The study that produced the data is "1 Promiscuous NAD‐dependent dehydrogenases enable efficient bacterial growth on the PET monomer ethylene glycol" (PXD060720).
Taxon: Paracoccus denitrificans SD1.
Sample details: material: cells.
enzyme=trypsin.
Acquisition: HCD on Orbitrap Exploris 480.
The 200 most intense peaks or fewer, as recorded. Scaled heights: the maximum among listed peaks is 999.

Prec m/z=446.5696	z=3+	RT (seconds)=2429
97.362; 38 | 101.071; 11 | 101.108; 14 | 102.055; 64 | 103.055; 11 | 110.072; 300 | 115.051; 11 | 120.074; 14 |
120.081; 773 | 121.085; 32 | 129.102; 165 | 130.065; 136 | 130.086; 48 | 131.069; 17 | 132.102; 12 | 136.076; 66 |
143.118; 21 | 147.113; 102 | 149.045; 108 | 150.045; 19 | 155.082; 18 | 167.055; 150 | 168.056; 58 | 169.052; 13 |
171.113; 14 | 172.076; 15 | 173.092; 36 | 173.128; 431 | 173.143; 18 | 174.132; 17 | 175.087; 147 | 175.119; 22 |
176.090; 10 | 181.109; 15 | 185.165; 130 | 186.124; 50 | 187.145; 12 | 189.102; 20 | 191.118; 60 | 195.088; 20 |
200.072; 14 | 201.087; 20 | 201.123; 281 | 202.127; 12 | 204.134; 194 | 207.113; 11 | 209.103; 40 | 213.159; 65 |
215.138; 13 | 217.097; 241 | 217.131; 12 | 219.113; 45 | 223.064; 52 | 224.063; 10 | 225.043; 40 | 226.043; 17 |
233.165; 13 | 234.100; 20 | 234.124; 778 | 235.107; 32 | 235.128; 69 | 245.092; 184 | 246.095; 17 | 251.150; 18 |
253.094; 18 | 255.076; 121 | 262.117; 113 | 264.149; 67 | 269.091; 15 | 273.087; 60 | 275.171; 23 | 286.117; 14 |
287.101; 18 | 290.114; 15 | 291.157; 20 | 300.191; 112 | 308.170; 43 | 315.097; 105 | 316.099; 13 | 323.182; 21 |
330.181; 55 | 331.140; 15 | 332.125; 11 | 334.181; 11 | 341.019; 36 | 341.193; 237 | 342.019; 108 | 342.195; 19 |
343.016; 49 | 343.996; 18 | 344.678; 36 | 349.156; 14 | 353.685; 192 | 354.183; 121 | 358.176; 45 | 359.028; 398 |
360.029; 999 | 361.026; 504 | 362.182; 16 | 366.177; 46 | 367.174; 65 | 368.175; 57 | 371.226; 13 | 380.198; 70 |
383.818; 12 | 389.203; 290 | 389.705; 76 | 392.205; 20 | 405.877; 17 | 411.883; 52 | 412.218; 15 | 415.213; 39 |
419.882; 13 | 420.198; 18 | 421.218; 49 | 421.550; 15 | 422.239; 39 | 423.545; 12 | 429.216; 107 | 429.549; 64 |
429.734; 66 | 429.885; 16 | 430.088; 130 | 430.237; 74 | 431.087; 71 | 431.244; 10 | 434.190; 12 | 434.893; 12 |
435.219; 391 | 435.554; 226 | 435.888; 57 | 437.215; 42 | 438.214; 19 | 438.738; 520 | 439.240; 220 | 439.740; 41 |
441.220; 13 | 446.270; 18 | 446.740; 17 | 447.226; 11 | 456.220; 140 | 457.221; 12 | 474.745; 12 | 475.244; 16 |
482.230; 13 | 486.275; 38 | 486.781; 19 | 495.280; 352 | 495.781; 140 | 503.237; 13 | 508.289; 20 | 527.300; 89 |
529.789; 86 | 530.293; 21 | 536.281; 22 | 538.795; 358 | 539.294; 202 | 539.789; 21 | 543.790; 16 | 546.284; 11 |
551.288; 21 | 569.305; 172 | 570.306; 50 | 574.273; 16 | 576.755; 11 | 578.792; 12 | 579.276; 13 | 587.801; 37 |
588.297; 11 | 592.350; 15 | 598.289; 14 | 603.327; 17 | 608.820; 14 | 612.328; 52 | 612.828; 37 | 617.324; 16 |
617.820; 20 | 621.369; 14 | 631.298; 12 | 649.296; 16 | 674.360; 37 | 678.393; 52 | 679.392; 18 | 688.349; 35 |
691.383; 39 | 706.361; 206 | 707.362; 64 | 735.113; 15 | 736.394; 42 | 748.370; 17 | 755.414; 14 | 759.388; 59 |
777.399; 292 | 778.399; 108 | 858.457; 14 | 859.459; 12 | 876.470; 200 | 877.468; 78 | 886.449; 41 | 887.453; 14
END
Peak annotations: y1 = 147.113 | y2 = 204.134 | y3 = 341.193 | y4 = 456.220 | y5 = 569.305 | y6 = 706.361 | y6^2 = 353.685 | y7 = 777.399 | y7^2 = 389.203 | y8 = 876.470 | y8^2 = 438.738 | y9^2 = 495.280 | y10^2 = 538.795 | y11^2 = 612.328 | b2 = 262.117 | y1-H2O = 129.102 | y1-NH3 = 130.086 | y2-H2O = 186.124 | y3-H2O = 323.182 | y5-H2O = 551.288 | y6-H2O = 688.349 | y6-H2O^2 = 344.678 | y7-H2O = 759.388 | y7-H2O^2 = 380.198 | y8-H2O = 858.457 | y8-H2O^2 = 429.734 | y9-H2O^2 = 486.275 | y10-H2O^2 = 529.789 | y11-H2O^2 = 603.327 | b2-NH3 = 245.092 | b3-H2O = 331.140 | b3-NH3 = 332.125 | a2 = 234.124 | internal VA-CO = 143.118 | internal VA = 171.113 | internal SI-CO = 173.128 | internal AH-CO = 181.109 | internal IV-CO = 185.165 | internal HG = 195.088 | internal SI = 201.123 | internal FS-CO = 207.113 | internal AH = 209.103 | internal IV = 213.159 | internal FS-H2O = 217.097 | internal FS = 235.107 | internal HI = 251.150 | internal DH = 253.094 | internal SIV = 300.191 | internal VAH = 308.170 | internal HID = 366.177 | internal SIVA = 371.226 | internal AHID = 437.215 | internal HIDH = 503.237 | imm. K = 101.108 | imm. H = 110.072 | imm. F = 120.081 | imm. F M+1 = 121.085 | internal SI-CO M+1 = 174.132 | internal SI M+1 = 202.127 | a2 M+1 = 235.128 | b2-NH3 M+1 = 246.095 | y3 M+1 = 342.195 | y6^2 M+1 = 354.183 | y7^2 M+1 = 389.705 | y8^2 M+1 = 439.240 | y8^2 M+2 = 439.740 | y4 M+1 = 457.221 | y9-H2O^2 M+1 = 486.781 | y9^2 M+1 = 495.781 | y10-H2O^2 M+1 = 530.293 | y10^2 M+1 = 539.294 | y5 M+1 = 570.306 | y11^2 M+1 = 612.828 | y6 M+1 = 707.362 | y7 M+1 = 778.399 | y8-H2O M+1 = 859.459 | y8 M+1 = 877.468
Possible sequences:
1. NFSIVAHIDHGK: 0.99
Modifications: none | Calculated mass: 1336.6888 Da | Precursor error: -1.4 ppm | Explained intensity: 59% | Bonds covered: 11 of 11 | Protein: Elongation factor 4 (lepA, A1BAD7) | Location: 24-35 | Measured neutral mass: 1336.687 Da | Residues the ladder does not order: none